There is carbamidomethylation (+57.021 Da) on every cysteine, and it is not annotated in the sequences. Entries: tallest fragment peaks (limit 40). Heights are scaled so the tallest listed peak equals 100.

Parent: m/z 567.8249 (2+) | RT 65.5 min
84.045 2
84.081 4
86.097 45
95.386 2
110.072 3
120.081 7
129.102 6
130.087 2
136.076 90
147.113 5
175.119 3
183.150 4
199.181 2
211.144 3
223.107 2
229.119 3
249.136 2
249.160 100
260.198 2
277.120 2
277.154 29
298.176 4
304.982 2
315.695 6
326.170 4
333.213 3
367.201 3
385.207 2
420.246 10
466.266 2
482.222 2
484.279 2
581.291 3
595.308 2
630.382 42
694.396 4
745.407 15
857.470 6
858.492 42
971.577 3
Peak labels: y(1)+ +K 147.113, y(3)+ +SV 333.213, y(4)+ +S 420.246, y(6)+ +PI 630.382, y(6)++ 315.695, y(7)+ +D 745.407, y(8)+ +I 858.492, y(9)+ +I 971.577, b(2)+ +YI 277.154, y(1)-H2O+ 129.102, y(1)-NH3+ 130.087, a(2)+ 249.160, internal PI-CO 183.150, internal PI 211.144, internal ID 229.119, internal PIS 298.176, internal IDP 326.170, internal PISS 385.207, internal PISSV 484.279, K-NH3 immonium 84.081, L/I immonium 86.097, Y immonium 136.076
Candidate: YIIDPISSVK
Est. probability: 99%
Runners-up: n/a
Molecular formula: C53H87N11O16
Error: +1.8 ppm
Cleavages seen: 7 of 9
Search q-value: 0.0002
Neutral mass: 1133.635 Da
Residues whose order the peaks leave open: P5-I6, S8-V9

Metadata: Cleaved with trypsin. Acquisition: HCD on Q Exactive HF-X.